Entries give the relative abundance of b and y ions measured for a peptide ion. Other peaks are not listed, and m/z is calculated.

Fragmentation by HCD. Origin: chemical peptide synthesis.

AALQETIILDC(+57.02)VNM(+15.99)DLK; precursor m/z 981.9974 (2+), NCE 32
1236.5963 (I=999) y10
1123.5122 (I=979) y9
1010.4282 (I=759) y8
895.4012 (I=450) y7
636.3021 (I=410) y5
256.1656 (I=290) b3
1349.6803 (I=270) y11
1450.7280 (I=270) y12
614.3144 (I=260) b6
384.2242 (I=240) b4
727.3985 (I=220) b7
513.2667 (I=210) b5
522.2592 (I=140) y4
840.4825 (I=140) b8
1579.7706 (I=130) y13
735.3705 (I=120) y6
260.1969 (I=110) y2
375.2238 (I=100) y3
143.0815 (I=80) b2
147.1128 (I=70) y1
953.5666 (I=20) b9

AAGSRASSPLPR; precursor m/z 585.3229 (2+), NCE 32
898.4741 (I=999) b10
727.4097 (I=573) y7
656.3726 (I=370) y6
272.1717 (I=359) y2
175.1190 (I=326) y1
482.3085 (I=292) y4
688.3373 (I=258) b8
569.3406 (I=213) y5
143.0815 (I=180) b2
443.2361 (I=180) b5
995.5269 (I=135) b11
393.1987 (I=101) b9 2+
514.2858 (I=90) y10 2+
200.1030 (I=79) b3
287.1350 (I=45) b4
549.8044 (I=45) y11 2+
785.3900 (I=45) b9
442.2591 (I=34) y8 2+
485.7751 (I=34) y9 2+
344.6723 (I=22) b8 2+
385.2558 (I=22) y3
449.7407 (I=22) b10 2+
601.3052 (I=22) b7

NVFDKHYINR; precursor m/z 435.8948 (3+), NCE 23
546.7829 (I=999) y8 2+
214.1186 (I=110) b2
596.3171 (I=90) y9 2+
415.7352 (I=80) y6 2+
565.3093 (I=70) y4
473.2487 (I=50) y7 2+
702.3682 (I=50) y5
351.6877 (I=40) y5 2+
402.2459 (I=40) y3
289.1619 (I=20) y2
283.1583 (I=10) y4 2+